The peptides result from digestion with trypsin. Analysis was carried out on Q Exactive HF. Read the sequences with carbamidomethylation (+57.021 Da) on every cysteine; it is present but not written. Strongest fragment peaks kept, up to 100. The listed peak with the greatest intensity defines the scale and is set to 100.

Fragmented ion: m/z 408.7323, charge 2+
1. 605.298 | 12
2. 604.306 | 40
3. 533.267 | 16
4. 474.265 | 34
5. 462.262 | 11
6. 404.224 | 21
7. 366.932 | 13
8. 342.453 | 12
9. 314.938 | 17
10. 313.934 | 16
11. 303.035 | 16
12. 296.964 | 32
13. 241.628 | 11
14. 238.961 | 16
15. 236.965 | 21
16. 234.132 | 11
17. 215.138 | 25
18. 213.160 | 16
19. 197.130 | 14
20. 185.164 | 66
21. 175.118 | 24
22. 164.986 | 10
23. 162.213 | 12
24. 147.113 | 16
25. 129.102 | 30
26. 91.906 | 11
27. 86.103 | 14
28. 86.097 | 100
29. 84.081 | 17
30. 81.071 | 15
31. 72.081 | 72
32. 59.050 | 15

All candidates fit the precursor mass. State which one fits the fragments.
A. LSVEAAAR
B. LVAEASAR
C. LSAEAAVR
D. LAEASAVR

B fits best.

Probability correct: 0.98
Fragment annotation:
ion	m/z
y1	175.118
y4	404.224
y5	533.267
y6	604.306
b2	213.160
a2	185.164
immonium V	72.081
immonium L/I	86.097